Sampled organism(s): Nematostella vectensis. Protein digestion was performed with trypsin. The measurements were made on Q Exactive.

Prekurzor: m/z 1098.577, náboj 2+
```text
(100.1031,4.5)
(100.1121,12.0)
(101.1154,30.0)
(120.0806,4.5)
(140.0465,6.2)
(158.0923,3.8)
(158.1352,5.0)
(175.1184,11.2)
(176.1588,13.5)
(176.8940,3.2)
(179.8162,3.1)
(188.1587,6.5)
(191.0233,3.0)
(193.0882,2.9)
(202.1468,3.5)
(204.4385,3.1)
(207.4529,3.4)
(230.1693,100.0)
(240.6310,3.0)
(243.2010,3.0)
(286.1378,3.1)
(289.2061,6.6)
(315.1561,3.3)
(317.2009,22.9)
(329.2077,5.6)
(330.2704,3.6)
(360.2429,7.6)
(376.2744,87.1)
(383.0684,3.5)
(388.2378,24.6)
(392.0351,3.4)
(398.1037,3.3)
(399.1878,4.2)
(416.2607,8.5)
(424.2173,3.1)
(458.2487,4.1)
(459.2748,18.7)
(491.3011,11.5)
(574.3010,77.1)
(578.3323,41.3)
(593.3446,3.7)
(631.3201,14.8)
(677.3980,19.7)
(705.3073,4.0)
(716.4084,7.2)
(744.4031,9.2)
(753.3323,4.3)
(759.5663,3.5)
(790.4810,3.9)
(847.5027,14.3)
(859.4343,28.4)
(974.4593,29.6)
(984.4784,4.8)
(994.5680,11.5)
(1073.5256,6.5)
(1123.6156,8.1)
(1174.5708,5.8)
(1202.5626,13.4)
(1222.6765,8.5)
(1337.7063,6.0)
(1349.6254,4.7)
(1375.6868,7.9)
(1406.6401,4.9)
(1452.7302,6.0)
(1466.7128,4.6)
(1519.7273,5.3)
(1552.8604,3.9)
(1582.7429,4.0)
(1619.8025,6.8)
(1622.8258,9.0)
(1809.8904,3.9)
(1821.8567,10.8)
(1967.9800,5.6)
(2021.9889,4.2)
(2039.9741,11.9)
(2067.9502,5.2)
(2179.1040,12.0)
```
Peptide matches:
- [TMT6plex]-SAADGIDDVEFGIVSDK[TMT6plex] (confident)
Modifications: a TMT 6/10/11-plex tag on the N-terminus and a TMT 6/10/11-plex tag on K17; Formula: C90[13C]8H156N20[15N]2O34; Calculated mass: 2195.1363 Da; Backbone bonds with an ion: 16 of 16; Source protein: Protein disulfide-isomerase (NEMVEDRAFT_v1g118540, A7SHH5); Residues: 170-186
Fragment ions:
whole tag	230.1693
y1	376.2744
b4	574.3010
y3	578.3323
b8	974.4593
b7	859.4343
b2	388.2378
b1	317.2009
y4	677.3980
b3	459.2748
b5	631.3201
y6	847.5027
b10	1202.5626
y2	491.3011
y7	994.5680
b6	744.4031
y13	1622.8258
y9	1222.6765
y8	1123.6156
a2	360.2429
a6	716.4084
a1	289.2061
b9	1073.5256
y10	1337.7063
y11	1452.7302
a10	1174.5708
b13	1519.7273
b12	1406.6401
b11	1349.6254
immonium F	120.0806
y5	790.4810
DGI internal	286.1378